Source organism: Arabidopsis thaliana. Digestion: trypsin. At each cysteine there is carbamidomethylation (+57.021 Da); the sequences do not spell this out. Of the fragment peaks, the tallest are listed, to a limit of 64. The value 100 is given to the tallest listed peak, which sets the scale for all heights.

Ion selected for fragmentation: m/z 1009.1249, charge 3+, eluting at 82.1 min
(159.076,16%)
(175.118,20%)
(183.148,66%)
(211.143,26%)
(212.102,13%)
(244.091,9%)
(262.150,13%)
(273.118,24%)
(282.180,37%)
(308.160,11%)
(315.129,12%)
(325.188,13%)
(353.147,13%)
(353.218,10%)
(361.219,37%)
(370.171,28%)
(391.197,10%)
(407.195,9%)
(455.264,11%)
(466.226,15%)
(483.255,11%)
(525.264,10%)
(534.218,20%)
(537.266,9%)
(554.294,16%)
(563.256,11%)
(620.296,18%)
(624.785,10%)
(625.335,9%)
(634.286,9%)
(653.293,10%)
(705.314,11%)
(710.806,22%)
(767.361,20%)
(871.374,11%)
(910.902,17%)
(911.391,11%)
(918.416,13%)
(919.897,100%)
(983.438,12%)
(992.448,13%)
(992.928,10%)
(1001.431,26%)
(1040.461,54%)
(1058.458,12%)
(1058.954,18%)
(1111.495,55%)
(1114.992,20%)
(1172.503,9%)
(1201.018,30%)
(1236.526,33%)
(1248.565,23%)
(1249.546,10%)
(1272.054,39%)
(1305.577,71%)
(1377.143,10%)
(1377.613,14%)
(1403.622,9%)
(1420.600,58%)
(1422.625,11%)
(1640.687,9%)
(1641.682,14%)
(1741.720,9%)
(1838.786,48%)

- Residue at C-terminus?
  R, that is, arginine.

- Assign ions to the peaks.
  175.118 → y1 +R
262.150 → y2 +S
361.219 → y3 +V
620.296 → y6 +GSD
767.361 → y7 +F
983.438 → y9 +SE
1040.461 → y10 +G
1111.495 → y11 +A
1248.565 → y12 +H
624.785 → y12++
1305.577 → y13 +G
653.293 → y13++
1420.600 → y14 +N(deam)
710.806 → y14++
1640.687 → y16 +GY
1741.720 → y17 +T
871.374 → y17++
1838.786 → y18 +P
919.897 → y18++
1001.431 → y19++ +Y
1058.458 → y20++ +N
1114.992 → y21++ +I
1172.503 → y22++ +D
1201.018 → y23++ +G
1236.526 → y24++ +A
1272.054 → y25++ +A
918.416 → y27+++ +PI
159.076 → b2 +SA
273.118 → b3 +N
370.171 → b4 +P
483.255 → b5 +I
554.294 → b6 +A
625.335 → b7 +A
910.902 → y18-H2O++
911.391 → y18-NH3++
353.147 → b4-NH3
466.226 → b5-NH3
537.266 → b6-NH3
183.148 → int PI-CO
211.143 → int PI
212.102 → int NP
244.091 → int AGD
282.180 → int PIA
315.129 → int AAGD
325.188 → int NPI
353.218 → int PIAA
391.197 → int INY
525.264 → int PIAAGD
534.218 → int PTGYN(deam)
1058.954 → y20++ 13C
1641.682 → y16 13C

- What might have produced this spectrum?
  SANPIAAGDINYPTGYN(deam)GHAGSEFGSDVSR (0.99)